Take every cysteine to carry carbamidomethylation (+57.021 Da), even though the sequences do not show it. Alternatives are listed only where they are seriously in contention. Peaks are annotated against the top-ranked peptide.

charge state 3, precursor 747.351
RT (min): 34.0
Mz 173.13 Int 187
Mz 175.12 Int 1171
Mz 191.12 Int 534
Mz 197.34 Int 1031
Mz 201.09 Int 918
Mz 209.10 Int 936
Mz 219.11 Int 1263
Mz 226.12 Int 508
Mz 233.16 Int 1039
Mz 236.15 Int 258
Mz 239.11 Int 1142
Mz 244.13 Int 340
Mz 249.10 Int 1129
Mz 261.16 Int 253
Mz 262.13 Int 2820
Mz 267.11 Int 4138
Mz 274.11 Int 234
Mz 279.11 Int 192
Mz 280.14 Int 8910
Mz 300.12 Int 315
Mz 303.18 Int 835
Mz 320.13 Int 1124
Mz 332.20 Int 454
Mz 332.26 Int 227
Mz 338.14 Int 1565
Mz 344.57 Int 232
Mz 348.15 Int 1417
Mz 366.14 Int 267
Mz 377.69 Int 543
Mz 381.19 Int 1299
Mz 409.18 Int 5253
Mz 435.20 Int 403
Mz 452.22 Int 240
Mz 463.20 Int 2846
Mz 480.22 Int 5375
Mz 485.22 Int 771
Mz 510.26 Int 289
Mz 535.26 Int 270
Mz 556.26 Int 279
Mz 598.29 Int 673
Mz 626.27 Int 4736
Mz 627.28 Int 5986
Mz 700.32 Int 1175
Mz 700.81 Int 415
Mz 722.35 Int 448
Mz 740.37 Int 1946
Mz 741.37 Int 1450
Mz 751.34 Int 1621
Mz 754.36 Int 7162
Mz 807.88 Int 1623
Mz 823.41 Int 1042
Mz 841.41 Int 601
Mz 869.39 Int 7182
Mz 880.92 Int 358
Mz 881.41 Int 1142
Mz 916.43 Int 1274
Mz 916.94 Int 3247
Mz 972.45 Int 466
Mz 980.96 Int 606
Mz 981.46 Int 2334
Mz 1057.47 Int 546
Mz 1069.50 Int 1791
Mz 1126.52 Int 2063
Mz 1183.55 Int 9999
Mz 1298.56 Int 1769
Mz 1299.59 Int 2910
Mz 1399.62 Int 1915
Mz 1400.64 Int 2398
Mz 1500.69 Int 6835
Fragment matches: 175.12 (y1 +R) | 303.18 (y2 +Q) | 463.20 (y3 +C) | 626.27 (y4 +Y) | 754.36 (y5 +K) | 377.69 (y5++) | 869.39 (y6 +D) | 435.20 (y6++) | 1069.50 (y8 +SL) | 535.26 (y8++) | 1126.52 (y9 +G) | 1183.55 (y10 +G) | 1298.56 (y11 +D) | 1399.62 (y12 +T) | 700.32 (y12++) | 1500.69 (y13 +T) | 880.92 (y15++ +FI) | 916.43 (y16++ +A) | 980.96 (y17++ +E) | 280.14 (b3 +AAH) | 409.18 (b4 +E) | 480.22 (b5 +A) | 627.28 (b6 +F) | 740.37 (b7 +I) | 841.41 (b8 +T) | 807.88 (b16++) | 972.45 (y17-NH3++) | 262.13 (b3-H2O) | 722.35 (b7-H2O) | 823.41 (b8-H2O) | 381.19 (a4) | 191.12 (internal AF-CO) | 201.09 (internal EA) | 209.10 (internal AH) | 219.11 (internal AF) | 233.16 (internal FI-CO) | 239.11 (internal HE-CO) | 244.13 (internal DK) | 249.10 (internal HE-H2O) | 261.16 (internal FI) | 267.11 (internal HE) | 320.13 (internal AHE-H2O) | 332.20 (internal AFI) | 338.14 (internal AHE) | 348.15 (internal EAF)
Plausible peptides:
- AAHEAFITTDGGSLDKYCQR - 99%
Chemical formula: C95H146N28O33S
Theoretical neutral mass: 2239.0328 Da
Bonds covered: 16 of 19
Observed mass: 2239.031 Da
Order taken from the database: A1-H3, S13-L14

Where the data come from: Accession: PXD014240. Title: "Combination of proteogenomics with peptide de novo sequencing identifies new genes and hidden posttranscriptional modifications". Taxonomy: Sordaria macrospora. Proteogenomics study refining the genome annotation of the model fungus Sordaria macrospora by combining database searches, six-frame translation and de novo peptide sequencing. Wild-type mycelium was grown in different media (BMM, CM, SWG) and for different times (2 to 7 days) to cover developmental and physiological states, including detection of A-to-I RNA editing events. The sample: strain: R19027 (wild type); genotype: wild type; genome: PRJNA391581; material: mycelium; time: 7 days; medium: BMM liquid medium; method: trypsin digestion, pH 8. Proteins were subjected to digestion with trypsin.